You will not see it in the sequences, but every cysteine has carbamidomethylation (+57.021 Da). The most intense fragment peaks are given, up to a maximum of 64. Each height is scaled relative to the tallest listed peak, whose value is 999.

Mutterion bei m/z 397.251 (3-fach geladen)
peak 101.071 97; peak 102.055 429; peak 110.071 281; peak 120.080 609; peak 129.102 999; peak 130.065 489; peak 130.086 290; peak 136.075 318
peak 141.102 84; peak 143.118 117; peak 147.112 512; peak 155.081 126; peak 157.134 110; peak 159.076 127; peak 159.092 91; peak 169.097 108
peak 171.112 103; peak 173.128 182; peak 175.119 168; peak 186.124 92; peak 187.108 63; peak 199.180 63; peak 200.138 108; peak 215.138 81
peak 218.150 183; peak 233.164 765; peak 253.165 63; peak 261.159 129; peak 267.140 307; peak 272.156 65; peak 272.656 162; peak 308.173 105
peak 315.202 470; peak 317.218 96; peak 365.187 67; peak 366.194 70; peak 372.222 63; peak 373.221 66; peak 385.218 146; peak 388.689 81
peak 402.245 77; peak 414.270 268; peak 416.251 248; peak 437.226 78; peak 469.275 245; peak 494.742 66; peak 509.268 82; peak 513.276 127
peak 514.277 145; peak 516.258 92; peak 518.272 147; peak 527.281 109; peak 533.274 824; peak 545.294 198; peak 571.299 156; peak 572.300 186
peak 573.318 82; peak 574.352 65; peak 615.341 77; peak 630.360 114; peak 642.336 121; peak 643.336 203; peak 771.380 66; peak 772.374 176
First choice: QVHGLLKPGIK, 65%
Precursor neutral mass: 1188.731 Da
Ions assigned: {"a1": 101.071, "immonium H": 110.071, "y1-H2O": 129.102, "y1-NH3": 130.086, "y1": 147.112, "a2": 200.138, "y3": 317.218, "b3": 365.187, "y4": 414.270, "b5-NH3": 518.272, "b6-H2O": 630.360}
Further peaks fit a co-eluting peptide: IRDWAETPAK (3+), giving y2 218.150, y3 315.202, b3 385.218, y4 416.251, y5 545.294, b4 571.299, b5 642.336, b6 771.380

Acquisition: Protein digestion was performed with trypsin. The instrument was Orbitrap Exploris 480, and the fragmentation method was HCD.